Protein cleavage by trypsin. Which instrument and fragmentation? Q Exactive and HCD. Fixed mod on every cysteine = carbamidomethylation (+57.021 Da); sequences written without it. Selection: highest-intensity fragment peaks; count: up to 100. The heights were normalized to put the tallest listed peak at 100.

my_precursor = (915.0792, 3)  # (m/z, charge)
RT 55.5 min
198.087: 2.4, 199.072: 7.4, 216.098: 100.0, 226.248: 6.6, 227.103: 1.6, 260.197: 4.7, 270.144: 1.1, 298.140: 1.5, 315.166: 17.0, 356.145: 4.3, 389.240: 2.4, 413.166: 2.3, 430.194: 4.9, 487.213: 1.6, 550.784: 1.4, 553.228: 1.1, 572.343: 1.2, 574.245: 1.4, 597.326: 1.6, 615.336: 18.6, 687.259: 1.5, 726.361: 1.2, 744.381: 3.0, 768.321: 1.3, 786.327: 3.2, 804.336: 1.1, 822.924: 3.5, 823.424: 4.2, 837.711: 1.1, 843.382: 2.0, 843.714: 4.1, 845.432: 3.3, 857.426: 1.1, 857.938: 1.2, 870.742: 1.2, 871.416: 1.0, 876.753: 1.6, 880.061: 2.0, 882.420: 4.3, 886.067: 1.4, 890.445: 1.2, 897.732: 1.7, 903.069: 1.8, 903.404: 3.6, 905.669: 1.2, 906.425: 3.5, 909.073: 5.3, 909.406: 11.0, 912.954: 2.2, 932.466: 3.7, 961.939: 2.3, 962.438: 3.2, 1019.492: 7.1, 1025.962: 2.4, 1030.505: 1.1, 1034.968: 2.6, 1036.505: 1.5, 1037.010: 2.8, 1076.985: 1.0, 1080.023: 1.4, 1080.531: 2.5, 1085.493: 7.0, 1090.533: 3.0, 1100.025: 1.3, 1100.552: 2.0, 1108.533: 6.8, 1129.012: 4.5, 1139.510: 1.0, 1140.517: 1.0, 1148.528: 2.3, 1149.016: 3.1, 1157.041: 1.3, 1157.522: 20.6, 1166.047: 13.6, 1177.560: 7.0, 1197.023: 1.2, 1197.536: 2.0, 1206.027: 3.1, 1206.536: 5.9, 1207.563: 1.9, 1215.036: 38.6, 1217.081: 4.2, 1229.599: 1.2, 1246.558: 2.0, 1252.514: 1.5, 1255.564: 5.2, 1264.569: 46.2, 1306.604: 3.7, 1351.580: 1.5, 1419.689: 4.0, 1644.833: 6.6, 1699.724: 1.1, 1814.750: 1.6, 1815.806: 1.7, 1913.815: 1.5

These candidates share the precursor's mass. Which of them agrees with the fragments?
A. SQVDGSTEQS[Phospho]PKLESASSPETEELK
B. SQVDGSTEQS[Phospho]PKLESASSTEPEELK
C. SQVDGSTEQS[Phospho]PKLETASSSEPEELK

Selected: B, SQVDGSTEQS[Phospho]PKLESASSTEPEELK. How many b and y ions does each candidate match? 24 for A, 26 for B and 22 for C.

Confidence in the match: confident, 99%
Peak annotations:
198.09: b2-H2O+
199.07: b2-NH3+
216.10: b2+
227.10: internal-EP
260.20: y2+
298.14: b3-NH3+
315.17: b3+
356.15: internal-EPE
389.24: y3+
413.17: b4-NH3+
430.19: b4+
487.21: b5+
574.25: b6+
597.33: y5-H2O+
615.34: y5+
726.36: y6-H2O+
744.38: y6+
786.33: b8-H2O+
804.34: b8+
822.92: y15++
823.42: y15++ isotope
843.38: y23+++
843.71: y23+++ isotope
845.43: y7+
857.43: y16-H3PO4++
882.42: precursor-H3PO4+++
886.07: y24+++
906.43: y16++
909.07: precursor-H2O+++
909.41: precursor-NH3+++
932.47: y8+
961.94: y17-NH3++
962.44: y17-NH3++ isotope
1019.49: y9+
1025.96: y18-H2O++
1034.97: y18++
1036.51: y19-H3PO4++
1037.01: y19-H3PO4++ isotope
1076.99: y19-NH3++
1080.02: y20-H3PO4++
1080.53: y20-H3PO4++ isotope
1085.49: y19++
1090.53: y10+
1108.53: y21-H3PO4++
1129.01: y20++
1149.02: y21-NH3++
1157.52: y21++
1166.05: y22-H3PO4++
1177.56: y11+
1206.03: y22-H2O++
1206.54: y22-H2O++ isotope
1215.04: y22++
1255.56: y23-H2O++
1264.57: y23++
1306.60: y12+
1419.69: y13+
1644.83: y15+